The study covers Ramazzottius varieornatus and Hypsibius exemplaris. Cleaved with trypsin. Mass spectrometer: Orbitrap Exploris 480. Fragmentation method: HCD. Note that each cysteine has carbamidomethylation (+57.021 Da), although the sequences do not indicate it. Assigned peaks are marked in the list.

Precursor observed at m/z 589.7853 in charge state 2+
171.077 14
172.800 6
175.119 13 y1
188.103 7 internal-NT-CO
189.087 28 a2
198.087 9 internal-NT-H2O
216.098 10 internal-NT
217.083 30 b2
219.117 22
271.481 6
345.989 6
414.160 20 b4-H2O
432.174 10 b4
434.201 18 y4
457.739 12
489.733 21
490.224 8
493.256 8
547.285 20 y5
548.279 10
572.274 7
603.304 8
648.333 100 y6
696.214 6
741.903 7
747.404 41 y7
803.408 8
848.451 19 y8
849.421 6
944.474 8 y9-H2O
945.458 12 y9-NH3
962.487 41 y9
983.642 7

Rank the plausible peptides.
SENTVTLSGDR (high)

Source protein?
Paxillin (BV898_04320, A0A1W0X371, Hypsibius exemplaris), residues 43 to 53.

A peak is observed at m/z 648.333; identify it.
m/z 648.333 = y6; the last 6 residues (TLSGDR), charge 1+.

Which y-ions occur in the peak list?
y1, y4, y5, y6, y7, y8 and y9.